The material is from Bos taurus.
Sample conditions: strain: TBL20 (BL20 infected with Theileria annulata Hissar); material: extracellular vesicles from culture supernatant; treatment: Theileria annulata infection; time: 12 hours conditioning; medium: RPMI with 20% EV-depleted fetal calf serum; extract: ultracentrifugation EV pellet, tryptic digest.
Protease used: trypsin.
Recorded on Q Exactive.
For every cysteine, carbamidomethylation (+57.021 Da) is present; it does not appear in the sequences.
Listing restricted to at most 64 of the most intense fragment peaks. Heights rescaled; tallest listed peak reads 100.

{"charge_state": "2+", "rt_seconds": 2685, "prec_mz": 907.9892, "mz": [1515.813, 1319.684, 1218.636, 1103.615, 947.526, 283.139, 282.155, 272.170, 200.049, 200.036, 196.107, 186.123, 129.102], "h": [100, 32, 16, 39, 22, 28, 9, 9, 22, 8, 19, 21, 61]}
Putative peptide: NGKPVTDGVSQTVFLPR - highly likely
Calculated mass: 1813.9686 Da | Explained intensity: 71% | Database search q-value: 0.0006
Fragment ions: 272.170 = y2, 947.526 = y8, 1103.615 = y10, 1218.636 = y11, 1319.684 = y12, 1515.813 = y14, 282.155 = b3-H2O, 283.139 = b3-NH3, 186.123 = int GK